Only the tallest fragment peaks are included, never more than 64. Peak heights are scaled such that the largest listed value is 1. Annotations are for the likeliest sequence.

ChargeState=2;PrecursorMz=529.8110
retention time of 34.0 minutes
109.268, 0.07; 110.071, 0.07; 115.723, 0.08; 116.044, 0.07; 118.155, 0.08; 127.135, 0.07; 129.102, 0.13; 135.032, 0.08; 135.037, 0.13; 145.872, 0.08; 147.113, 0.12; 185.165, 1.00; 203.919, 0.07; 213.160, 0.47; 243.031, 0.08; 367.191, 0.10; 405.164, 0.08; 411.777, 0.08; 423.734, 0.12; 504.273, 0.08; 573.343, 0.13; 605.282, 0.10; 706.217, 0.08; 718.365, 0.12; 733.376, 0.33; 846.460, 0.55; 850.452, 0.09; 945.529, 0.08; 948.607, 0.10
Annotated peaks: y1+ +K at 147.113; y5+ at 573.343; y6+ +C(+57.02) at 733.376; y6++ at 367.191; y7+ +L at 846.460; y7++ at 423.734; y8+ +V at 945.529; b2+ +LV at 213.160; y1-H2O+ at 129.102; a2+ at 185.165
Suggested sequence: LVLC(+57.02)GRNVK
Reliability: 99%
Modified residues: carbamidomethylation on C4 | Chemical formula: C45H83N15O12S | Share of listed intensity explained: 65% | Backbone bonds with an ion: 5 of 8 | Protein's organism: Mus musculus

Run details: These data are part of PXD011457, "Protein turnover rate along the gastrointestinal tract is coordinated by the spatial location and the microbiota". Sample from Mus musculus. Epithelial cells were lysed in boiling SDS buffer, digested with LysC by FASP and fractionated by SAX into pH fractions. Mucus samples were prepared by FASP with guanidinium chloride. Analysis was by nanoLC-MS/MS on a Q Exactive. Recorded for this sample: fraction: SAX fraction pH 11. The spectra were recorded with HCD fragmentation.